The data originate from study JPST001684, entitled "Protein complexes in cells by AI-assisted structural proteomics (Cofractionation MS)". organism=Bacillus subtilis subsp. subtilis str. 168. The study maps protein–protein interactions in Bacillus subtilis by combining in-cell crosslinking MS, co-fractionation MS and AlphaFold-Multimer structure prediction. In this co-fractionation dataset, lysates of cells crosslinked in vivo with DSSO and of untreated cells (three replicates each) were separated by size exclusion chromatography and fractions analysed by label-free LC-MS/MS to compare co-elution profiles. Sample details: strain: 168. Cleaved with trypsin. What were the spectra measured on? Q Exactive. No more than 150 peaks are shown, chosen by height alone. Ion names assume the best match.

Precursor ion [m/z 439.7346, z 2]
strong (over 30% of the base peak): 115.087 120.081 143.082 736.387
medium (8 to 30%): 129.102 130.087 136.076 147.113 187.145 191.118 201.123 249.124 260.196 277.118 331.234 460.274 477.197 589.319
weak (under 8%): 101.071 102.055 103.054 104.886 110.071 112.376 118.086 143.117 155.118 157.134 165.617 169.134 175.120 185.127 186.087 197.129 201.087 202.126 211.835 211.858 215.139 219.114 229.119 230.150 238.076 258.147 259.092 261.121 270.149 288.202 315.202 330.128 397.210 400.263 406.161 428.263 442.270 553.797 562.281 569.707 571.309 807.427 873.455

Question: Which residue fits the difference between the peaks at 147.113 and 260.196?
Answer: Peak-to-peak difference 113.083; matches leucine or isoleucine (L/I), residue mass 113.084.

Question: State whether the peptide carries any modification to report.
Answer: No.

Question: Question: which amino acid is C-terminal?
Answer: Lysine, symbol K.

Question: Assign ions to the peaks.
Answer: 147.11 = y(1) | 260.20 = y(2) | 331.23 = y(3) | 460.27 = y(4) | 589.32 = y(5) | 736.39 = y(6) | 807.43 = y(7) | 143.08 = b(2) | 129.10 = y(1)-H2O | 130.09 = y(1)-NH3 | 442.27 = y(4)-H2O | 571.31 = y(5)-H2O | 115.09 = a(2) | 157.13 = int. AI-CO | 185.13 = int. AI | 191.12 = int. AF-CO | 201.09 = int. EA | 219.11 = int. AF | 249.12 = int. FE-CO | 259.09 = int. EE | 277.12 = int. FE | 330.13 = int. EEA | 406.16 = int. FEE | 477.20 = int. AFEE | 102.06 = E immonium | 120.08 = F immonium

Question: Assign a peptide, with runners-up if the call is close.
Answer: AAFEEAIK (0.99)

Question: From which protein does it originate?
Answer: Uncharacterized protein YwbO (ywbO, P39598), residues 21 to 28.